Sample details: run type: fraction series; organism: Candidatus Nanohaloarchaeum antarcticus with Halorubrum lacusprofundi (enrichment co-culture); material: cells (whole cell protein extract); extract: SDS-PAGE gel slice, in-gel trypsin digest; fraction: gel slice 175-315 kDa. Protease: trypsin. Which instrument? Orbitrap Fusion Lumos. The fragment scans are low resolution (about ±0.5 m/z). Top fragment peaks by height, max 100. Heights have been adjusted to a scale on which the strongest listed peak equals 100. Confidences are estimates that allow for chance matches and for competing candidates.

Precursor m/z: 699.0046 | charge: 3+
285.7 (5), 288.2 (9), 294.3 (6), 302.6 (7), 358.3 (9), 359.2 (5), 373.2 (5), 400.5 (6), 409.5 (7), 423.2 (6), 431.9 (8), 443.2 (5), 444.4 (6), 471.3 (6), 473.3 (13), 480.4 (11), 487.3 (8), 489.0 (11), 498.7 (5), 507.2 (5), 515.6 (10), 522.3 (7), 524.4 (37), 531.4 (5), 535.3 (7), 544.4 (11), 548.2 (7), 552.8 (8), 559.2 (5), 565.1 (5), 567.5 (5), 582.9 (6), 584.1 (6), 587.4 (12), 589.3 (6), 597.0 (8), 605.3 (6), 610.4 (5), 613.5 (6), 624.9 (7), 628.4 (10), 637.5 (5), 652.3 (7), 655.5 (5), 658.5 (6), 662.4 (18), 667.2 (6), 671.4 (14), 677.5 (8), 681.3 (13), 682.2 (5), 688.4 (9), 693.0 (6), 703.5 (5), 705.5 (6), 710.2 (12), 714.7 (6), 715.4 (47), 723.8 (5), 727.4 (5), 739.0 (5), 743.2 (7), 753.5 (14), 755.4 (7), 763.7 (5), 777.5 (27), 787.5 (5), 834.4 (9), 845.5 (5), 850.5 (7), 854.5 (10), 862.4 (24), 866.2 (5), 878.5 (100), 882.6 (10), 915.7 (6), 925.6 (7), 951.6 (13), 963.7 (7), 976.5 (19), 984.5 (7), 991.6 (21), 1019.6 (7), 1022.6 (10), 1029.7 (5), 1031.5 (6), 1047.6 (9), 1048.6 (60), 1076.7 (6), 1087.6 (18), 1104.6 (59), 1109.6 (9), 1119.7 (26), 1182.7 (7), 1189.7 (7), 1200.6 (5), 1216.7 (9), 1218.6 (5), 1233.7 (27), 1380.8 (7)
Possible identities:
1. RMANNQFNAGITDNNSLSK, probability 99%
Modifications: none; Elemental formula: C85H139N29O31S; Precursor mass error: +0.3 ppm; Backbone bonds with an ion: 11 of 18; Precursor neutral mass: 2093.992 Da
Peak identities: {"b2": 288.2, "b6(2+)": 358.3, "b4": 473.3, "b8(2+)": 489.0, "b9(2+)": 524.4, "y5-NH3": 531.4, "b10(2+)": 552.8, "b5": 587.4, "y6": 662.4, "b6": 715.4, "y7": 777.5, "b7": 862.4, "y8": 878.5, "b8": 976.5, "y9": 991.6, "b9": 1047.6, "y10": 1048.6, "b10-NH3": 1087.6, "b10": 1104.6, "y11": 1119.7, "b11-NH3": 1200.6, "y12-NH3": 1216.7, "y12": 1233.7, "y13": 1380.8}